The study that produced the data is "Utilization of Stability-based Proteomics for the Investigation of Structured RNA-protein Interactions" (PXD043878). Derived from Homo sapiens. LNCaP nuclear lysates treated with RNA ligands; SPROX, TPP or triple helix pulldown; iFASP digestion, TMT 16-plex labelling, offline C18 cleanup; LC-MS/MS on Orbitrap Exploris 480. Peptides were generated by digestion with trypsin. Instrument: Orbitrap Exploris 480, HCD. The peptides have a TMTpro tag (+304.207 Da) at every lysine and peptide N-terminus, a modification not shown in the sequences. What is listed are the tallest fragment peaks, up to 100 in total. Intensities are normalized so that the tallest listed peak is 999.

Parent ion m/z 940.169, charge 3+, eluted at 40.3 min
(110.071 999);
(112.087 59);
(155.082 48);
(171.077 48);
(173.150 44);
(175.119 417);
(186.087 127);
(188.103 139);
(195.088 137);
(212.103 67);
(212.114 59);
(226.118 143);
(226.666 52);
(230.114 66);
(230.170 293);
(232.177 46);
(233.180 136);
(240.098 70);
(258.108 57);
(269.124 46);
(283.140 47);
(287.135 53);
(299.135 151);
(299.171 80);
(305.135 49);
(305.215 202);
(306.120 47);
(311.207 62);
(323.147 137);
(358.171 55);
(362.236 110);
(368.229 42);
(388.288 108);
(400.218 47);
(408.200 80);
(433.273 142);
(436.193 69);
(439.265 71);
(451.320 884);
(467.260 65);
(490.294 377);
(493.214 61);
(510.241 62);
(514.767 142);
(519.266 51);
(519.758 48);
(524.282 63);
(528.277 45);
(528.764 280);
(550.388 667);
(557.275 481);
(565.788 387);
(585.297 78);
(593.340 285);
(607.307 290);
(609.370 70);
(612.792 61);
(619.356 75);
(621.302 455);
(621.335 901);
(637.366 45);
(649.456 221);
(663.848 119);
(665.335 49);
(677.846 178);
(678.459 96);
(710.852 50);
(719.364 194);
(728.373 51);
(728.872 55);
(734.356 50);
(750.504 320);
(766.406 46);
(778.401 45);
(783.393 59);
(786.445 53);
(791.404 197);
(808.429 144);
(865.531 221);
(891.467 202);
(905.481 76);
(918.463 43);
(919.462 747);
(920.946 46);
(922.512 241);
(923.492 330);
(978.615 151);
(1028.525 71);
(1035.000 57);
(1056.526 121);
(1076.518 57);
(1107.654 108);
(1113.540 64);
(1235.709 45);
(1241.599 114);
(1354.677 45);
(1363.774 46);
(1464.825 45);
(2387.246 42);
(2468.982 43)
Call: GAGM(+15.99)PGQHGQITQQELDTVVK [0.65] or GAGMP(+15.99)GQHGQITQQELDTVVK [0.35]
The fragments leave the site open.
Protein's organism: Homo sapiens
Peak assignments, assuming the first:
110.07: Imm-H
155.08: PG internal
186.09: GQ internal
195.09: HG internal
212.10: TQ-H2O internal
230.11: TQ internal
240.10: QE-H2O internal
258.11: QE internal
283.14: PGQ internal
299.17: GQI internal
305.22: cleaved tag
323.15: GQH internal
358.17: TQQ internal
362.24: b1
400.22: GQIT internal
433.27: b2
451.32: y1
490.29: b3
519.76: b8-H2O(2+)
528.76: b8(2+)
550.39: y2
557.28: b9(2+)
612.79: b10-NH3(2+)
621.30: b10(2+)
649.46: y3
677.85: b11(2+)
719.36: b12-H2O(2+)
728.37: b12(2+)
728.87: b12(2+) 13C
750.50: y4
783.39: b13-H2O(2+)
791.40: b6
865.53: y5
891.47: a7
919.46: b7
920.95: b15(2+)
978.62: y6
1028.53: a8
1035.00: b17(2+)
1056.53: b8
1076.52: b18-H2O(2+)
1107.65: y7
1113.54: b9
1235.71: y8
1241.60: b10
1354.68: b11
1363.77: y9
1464.83: y10